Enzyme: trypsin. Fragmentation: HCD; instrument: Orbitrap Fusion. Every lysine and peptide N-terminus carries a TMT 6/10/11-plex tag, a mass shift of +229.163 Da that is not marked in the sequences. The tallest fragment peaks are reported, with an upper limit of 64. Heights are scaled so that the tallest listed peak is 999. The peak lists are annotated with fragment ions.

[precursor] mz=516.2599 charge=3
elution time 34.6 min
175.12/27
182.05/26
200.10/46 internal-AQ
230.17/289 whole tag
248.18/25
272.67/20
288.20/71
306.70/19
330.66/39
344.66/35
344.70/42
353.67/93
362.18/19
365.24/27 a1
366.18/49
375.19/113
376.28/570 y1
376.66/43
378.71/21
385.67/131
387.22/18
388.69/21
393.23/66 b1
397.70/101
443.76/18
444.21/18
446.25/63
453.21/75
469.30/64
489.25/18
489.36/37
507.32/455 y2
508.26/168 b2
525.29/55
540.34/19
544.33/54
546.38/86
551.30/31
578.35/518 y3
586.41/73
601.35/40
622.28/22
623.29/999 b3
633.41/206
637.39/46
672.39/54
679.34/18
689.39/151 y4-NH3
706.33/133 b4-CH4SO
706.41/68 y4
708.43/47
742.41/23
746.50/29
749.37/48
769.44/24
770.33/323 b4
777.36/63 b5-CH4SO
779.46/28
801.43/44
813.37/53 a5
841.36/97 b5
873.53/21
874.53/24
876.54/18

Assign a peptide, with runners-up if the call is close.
{"YDDM[+15.9949]AQAMK": "99%"}

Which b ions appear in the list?
b1, b2, b3, b4 and b5.

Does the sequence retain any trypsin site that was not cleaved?
Missed cleavages: none.

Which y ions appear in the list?
y1, y2, y3 and y4.

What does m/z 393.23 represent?
mz=393.23; ion=b1; description=the first residue (Y), charge 1+